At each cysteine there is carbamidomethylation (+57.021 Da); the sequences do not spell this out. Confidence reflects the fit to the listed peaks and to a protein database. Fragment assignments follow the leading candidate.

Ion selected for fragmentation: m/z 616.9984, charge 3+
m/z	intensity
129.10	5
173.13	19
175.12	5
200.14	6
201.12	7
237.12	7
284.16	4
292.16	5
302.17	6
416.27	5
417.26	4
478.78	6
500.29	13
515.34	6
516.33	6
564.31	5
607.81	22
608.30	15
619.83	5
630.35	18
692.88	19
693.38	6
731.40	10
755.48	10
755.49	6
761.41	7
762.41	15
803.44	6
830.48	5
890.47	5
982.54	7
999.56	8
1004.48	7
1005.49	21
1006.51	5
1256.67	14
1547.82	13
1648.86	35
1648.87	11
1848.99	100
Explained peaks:
755.49	y6
999.56	y8 +ED
500.29	y8 2+
564.31	y9 2+ +Q
1256.67	y10 +E
692.88	y11 2+ +K
1547.82	y12 +Y
1648.86	y13 +T
201.12	b2 +SI
302.17	b3 +T
982.54	y8-NH3
619.83	y10-H2O 2+
284.16	b3-H2O
173.13	a2
1848.99	p
Putative IDs:
- SITYKEQEDLTLRPR (0.99)
Mods: none; Molecular formula: C80H133N23O27; Monoisotopic mass: 1847.9741 Da; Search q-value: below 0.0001

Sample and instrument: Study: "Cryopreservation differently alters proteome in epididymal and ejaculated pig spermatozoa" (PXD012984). The sample analysed here came from Sus scrofa domesticus. The sample: material: spermatozoa. Protein cleavage by trypsin. Instrument: TripleTOF 5600.